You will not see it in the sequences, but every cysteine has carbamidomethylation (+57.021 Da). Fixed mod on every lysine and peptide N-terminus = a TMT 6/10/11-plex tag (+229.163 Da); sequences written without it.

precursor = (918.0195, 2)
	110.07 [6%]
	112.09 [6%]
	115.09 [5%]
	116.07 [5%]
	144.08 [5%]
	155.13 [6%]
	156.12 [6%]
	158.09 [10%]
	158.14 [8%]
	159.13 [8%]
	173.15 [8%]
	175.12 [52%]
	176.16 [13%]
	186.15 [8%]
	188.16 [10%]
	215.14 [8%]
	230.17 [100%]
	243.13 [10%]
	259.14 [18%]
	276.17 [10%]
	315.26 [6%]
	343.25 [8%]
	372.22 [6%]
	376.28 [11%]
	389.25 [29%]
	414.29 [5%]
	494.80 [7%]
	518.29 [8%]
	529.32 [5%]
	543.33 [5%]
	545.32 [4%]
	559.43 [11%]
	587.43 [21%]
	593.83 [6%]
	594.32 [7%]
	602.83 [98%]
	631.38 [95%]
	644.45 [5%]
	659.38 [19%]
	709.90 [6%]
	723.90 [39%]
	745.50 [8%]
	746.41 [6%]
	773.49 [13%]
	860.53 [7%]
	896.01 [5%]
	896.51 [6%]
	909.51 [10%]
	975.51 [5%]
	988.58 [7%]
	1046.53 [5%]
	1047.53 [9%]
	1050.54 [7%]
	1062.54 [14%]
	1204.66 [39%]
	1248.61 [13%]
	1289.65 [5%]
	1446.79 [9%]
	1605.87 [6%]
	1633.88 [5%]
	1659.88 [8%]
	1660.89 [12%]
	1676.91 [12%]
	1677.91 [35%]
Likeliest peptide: KGESQTDIEITR
Assignment confidence: firm, 99%
Chemical formula: C72[13C]8H137N19[15N]2O27
Monoisotopic mass: 1834.0202 Da
Error: +2.3 ppm
Share of listed intensity explained: 73%
Source protein: T-complex protein 1 subunit gamma (Cct3, P80318)
Residues: 249-260
Protein's organism: Mus musculus
Observed mass: 1834.024 Da
Residues whose order the peaks leave open: none
Assigned peaks: 112.09 -> Imm-R-NH3, 158.09 -> y1-NH3, 175.12 -> y1, 215.14 -> IT internal, 230.17 -> whole tag, 243.13 -> IE internal, 259.14 -> y2-NH3, 276.17 -> y2, 372.22 -> y3-NH3, 389.25 -> y3, 518.29 -> y4, 545.32 -> b6(2+), 559.43 -> a1, 587.43 -> b1, 593.83 -> b7-H2O(2+), 594.32 -> b7-NH3(2+), 602.83 -> b7(2+), 631.38 -> y5, 644.45 -> b2, 659.38 -> b8(2+), 723.90 -> b9(2+), 745.50 -> a3, 746.41 -> y6, 773.49 -> b3, 860.53 -> b4, 909.51 -> prec-NH3(2+), 975.51 -> y8, 988.58 -> b5, 1062.54 -> y9, 1204.66 -> b7, 1248.61 -> y11, 1446.79 -> b9

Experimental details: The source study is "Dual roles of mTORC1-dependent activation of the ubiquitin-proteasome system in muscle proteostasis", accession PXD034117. The sample was prepared from Mus musculus. Cleaved with trypsin. The spectra were recorded on Q Exactive HF.